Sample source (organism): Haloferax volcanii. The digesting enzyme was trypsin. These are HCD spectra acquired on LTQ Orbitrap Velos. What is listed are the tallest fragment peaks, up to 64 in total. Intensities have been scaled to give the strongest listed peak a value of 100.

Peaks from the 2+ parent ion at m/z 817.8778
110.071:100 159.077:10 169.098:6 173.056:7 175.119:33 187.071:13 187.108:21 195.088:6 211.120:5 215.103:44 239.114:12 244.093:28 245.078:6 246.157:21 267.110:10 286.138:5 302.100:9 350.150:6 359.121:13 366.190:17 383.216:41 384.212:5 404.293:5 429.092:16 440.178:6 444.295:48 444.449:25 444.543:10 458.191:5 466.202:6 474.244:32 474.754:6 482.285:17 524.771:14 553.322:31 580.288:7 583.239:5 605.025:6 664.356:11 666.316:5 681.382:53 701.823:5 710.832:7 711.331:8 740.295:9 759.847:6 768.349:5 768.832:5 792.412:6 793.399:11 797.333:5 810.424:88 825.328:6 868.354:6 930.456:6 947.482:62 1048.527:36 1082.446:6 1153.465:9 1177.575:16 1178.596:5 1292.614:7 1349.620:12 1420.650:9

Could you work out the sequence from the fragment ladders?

The precursor ion at m/z 817.8778 carries charge 2+, so its neutral mass is 1633.741 Da.

y series, read from the C-terminus, beginning at water plus a proton (19.018):
y1 175.119: +156.101 = R
y2 246.157: +71.038 = A
y3 383.216: +137.059 = H
y4 482.285: +99.069 = V
y5 553.322: +71.037 = A
y6 681.382: +128.060 = Q
y7 810.424: +129.042 = E
y8 947.482: +137.058 = H
y9 1048.527: +101.045 = T
y10 1177.575: +129.048 = E
y11 1292.614: +115.039 = D
y12 1349.620: +57.006 = G
y13 1420.650: +71.030 = A
How far from the last y ion to MH+? 214.10 = a gap that could be D + V

b series, N-terminal residue first, counted from a proton (1.007):
b2 215.103: +214.096 = a gap that could be D + V
b3 286.138: +71.035 = A
b5 458.191: +172.053 = a gap that could be D + G
b 825.328: +367.137 = a gap, not read here
b 1082.446: +257.118 = a gap that could be A + W, or E + K, or E + Q
b 1153.465: +71.019 = A

From these steps alone: [214.096 Da]AGDETHEQAVHAR.

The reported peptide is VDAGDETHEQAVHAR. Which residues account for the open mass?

VD accounts for the 214.096 gap (calc. 214.095).
Whole peptide: calculated 1633.744 Da, measured 1633.741.

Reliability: very high
Fragment matches: 175.12 [y(1)] | 246.16 [y(2)] | 383.22 [y(3)] | 482.29 [y(4)] | 553.32 [y(5)] | 681.38 [y(6)] | 810.42 [y(7)] | 947.48 [y(8)] | 474.24 [y(8)^2] | 1048.53 [y(9)] | 524.77 [y(9)^2] | 1177.58 [y(10)] | 1292.61 [y(11)] | 1349.62 [y(12)] | 1420.65 [y(13)] | 710.83 [y(13)^2] | 768.35 [y(14)^2] | 215.10 [b(2)] | 286.14 [b(3)] | 458.19 [b(5)] | 825.33 [b(8)] | 1082.45 [b(10)] | 1153.47 [b(11)] | 366.19 [y(3)-NH3] | 664.36 [y(6)-NH3] | 792.41 [y(7)-H2O] | 793.40 [y(7)-NH3] | 930.46 [y(8)-NH3] | 580.29 [y(10)-H2O^2] | 666.32 [y(12)-H2O^2] | 701.82 [y(13)-H2O^2] | 440.18 [b(5)-H2O] | 187.11 [a(2)] | 159.08 [internal-DA-CO] | 173.06 [internal-GD] | 187.07 [internal-DA] | 211.12 [internal-TH-CO] | 239.11 [internal-TH] | 244.09 [internal-DAG] | 245.08 [internal-DE] | 267.11 [internal-HE] | 302.10 [internal-GDE] | 359.12 [internal-DAGD] | 466.20 [internal-HEQA] | 110.07 [immonium H] | 711.33 [y(13)^2 isotope]